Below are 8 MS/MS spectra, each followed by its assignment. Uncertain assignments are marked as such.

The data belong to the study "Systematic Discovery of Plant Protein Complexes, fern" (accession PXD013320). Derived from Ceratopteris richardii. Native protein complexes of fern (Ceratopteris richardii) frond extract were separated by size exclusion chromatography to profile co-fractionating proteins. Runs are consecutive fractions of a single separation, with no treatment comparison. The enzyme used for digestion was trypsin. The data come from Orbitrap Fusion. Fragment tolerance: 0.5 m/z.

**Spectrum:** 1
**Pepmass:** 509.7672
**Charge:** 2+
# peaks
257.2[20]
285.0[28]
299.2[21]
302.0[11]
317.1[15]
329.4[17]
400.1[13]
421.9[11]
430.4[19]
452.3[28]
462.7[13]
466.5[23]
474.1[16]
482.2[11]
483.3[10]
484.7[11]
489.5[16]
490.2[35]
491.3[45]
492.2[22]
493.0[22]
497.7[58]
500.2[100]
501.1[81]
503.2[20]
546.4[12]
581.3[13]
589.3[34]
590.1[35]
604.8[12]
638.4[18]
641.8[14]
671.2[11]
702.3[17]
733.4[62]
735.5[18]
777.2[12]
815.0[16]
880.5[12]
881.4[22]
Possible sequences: {"TGSALSANAAR": "medium"}
Peak labels:
ion	m/z
b4-H2O or y3-H2O	299.2
b4 or y3	317.1
b5	430.4
y6	589.3
y7 or b8	702.3

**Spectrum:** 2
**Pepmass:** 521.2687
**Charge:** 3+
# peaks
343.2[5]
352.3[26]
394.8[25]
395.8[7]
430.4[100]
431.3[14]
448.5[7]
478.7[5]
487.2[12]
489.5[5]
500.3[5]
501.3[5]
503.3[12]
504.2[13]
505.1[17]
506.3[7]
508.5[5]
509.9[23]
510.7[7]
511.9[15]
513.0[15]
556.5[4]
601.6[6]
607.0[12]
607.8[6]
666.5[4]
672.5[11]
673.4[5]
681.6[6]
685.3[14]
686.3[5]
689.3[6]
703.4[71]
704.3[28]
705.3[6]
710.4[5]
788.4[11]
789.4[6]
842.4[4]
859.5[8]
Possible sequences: {"ISM(ox)PIMVAPTAMQR": "low", "ISMPIM(ox)VAPTAMQR": "low"}
Peak labels (top candidate):
ion	m/z
y6++	352.3
b7++	394.8
b8++	430.4
y4-H2O	487.2
y4	505.1
y4 isotope	506.3
y12-H2O++	672.5
y12++	681.6
y6-H2O or b13-H2O++	685.3
b6	689.3
y6	703.4
y6 isotope	704.3
b7	788.4
b7 isotope	789.4
b8	859.5

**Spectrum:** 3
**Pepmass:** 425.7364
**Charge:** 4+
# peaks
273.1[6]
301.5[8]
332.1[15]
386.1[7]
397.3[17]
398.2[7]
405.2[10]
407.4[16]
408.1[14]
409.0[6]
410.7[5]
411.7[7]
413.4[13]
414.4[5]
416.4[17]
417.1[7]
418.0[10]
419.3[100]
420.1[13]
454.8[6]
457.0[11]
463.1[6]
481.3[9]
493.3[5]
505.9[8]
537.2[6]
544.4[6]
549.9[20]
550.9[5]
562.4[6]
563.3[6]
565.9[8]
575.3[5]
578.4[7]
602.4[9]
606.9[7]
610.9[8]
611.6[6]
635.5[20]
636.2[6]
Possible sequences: {"HGIAVTAHTPLGGGVANK": "fairly high"}
Theoretical neutral mass: 1698.9166 Da; Precursor mass error: -0.0 ppm; Share of listed intensity explained: 17%; From protein: NADP-dependent oxidoreductase domain-containing protein (KP509_06G069100, A0A8T2UPT4)
Peak labels:
ion	m/z
y3	332.1
b13+++	405.2
b10++	493.3
b11++	549.9
y7	602.4
b14++	635.5

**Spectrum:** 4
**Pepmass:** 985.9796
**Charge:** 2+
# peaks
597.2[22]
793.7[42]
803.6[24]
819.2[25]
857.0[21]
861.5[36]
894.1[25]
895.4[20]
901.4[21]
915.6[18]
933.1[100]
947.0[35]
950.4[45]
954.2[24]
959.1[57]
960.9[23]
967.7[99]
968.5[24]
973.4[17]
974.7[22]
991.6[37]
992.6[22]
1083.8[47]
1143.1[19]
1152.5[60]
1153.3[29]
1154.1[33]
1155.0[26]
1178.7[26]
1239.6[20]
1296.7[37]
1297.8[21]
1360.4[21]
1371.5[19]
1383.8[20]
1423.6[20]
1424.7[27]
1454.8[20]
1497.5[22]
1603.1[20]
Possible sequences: {"GQAIFASGSPFDPVTYEGK": "fairly high"}
Theoretical neutral mass: 1969.9422 Da; Precursor mass error: +1.3 ppm; Share of listed intensity explained: 26%; From protein: Malic enzyme (KP509_23G008600, A0A8T2RZW6)
Peak labels:
ion	m/z
y5	597.2
y7	793.7
b9	819.2
y10	1152.5
y10 isotope	1153.3
b12	1178.7
y11	1239.6
y12	1296.7
y12 isotope	1297.8
y13	1383.8
y14	1454.8

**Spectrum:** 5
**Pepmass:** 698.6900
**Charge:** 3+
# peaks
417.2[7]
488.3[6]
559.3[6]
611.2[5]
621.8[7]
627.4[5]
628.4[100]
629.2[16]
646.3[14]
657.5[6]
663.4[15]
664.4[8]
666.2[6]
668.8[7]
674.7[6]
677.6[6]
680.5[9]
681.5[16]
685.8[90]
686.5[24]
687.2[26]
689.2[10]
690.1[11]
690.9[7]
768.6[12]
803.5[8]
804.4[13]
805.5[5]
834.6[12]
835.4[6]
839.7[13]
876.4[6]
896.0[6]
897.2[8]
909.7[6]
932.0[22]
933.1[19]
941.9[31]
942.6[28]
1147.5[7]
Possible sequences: {"VGQELYIADSALQM(ox)AALER": "fairly high"}
Theoretical neutral mass: 2093.0463 Da; Precursor mass error: +0.9 ppm; Share of listed intensity explained: 33%; From protein: BURP domain-containing protein (KP509_36G049100, A0A8T2QCQ8)
Peak labels:
ion	m/z
y3	417.2
y4	488.3
y5	559.3
y11++	611.2
y12++	646.3
b13-H2O++	685.8
b14++	768.6
b7	803.5
b15++	804.4
y7	834.6
y7 isotope	835.4
b16++	839.7
b17++	896.0
b11	1147.5

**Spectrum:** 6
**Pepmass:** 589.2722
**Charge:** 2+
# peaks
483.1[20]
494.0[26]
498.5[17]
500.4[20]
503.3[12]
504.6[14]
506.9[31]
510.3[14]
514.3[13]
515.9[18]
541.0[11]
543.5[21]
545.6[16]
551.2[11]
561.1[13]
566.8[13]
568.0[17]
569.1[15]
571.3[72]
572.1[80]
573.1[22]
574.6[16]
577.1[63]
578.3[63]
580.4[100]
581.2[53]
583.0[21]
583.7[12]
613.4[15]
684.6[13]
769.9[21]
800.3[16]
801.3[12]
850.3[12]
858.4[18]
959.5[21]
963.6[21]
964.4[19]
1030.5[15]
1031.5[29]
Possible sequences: {"EVVEQSWTAE": "fairly high"}
Theoretical neutral mass: 1176.5299 Da; Precursor mass error: -0.0 ppm; Share of listed intensity explained: 19%; From protein: E2 ubiquitin-conjugating enzyme (KP509_07G043600, A0A8T2UG80)
Peak labels:
ion	m/z
parent-H2O++	580.4
y7	850.3
b7	858.4
b8	959.5
b9	1030.5
y9-NH3	1031.5

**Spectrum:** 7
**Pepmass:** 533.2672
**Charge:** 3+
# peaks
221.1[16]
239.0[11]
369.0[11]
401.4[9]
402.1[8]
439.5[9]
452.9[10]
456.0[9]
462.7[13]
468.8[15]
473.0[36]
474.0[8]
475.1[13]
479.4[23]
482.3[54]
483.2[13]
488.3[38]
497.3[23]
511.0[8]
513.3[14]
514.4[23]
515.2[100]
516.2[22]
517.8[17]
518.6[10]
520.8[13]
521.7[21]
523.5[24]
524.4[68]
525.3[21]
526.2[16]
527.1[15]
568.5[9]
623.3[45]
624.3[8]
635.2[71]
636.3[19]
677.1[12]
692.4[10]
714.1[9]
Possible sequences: {"VHGVELPDGAVDFDK": "fairly high"}
Theoretical neutral mass: 1596.7784 Da; Precursor mass error: +0.9 ppm; Share of listed intensity explained: 38%; From protein: Chorismate synthase (KP509_04G005500, A0A8T2UXA4)
Peak labels:
ion	m/z
b9++	452.9
y9++	482.3
b10++	488.3
y4	524.4
y4 isotope	525.3
y5	623.3
y5 isotope	624.3
b6	635.2
b6 isotope	636.3

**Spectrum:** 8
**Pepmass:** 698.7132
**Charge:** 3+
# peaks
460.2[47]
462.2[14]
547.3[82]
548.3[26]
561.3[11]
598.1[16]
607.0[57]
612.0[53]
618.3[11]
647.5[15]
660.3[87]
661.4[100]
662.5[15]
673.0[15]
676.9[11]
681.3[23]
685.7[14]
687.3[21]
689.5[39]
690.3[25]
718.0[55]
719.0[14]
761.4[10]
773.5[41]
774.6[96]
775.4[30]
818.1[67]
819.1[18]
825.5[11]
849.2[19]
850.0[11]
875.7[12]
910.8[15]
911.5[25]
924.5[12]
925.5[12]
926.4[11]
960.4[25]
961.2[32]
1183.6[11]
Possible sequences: {"AGVAVYKPASYDVLISDAVR": "high"}
Theoretical neutral mass: 2093.1157 Da; Precursor mass error: +1.0 ppm; Share of listed intensity explained: 64%; From protein: DUF1995 domain-containing protein (KP509_04G069900, A0A8T2V0B2)
Peak labels:
ion	m/z
y4	460.2
y5	547.3
y5 isotope	548.3
b6	561.3
b12++	612.0
y6	660.3
b13++	661.4
b7	689.5
b14++	718.0
y7	773.5
b15++	774.6
b16++	818.1
y15++	849.2
b17++	875.7
b18++	910.8
b19++	960.4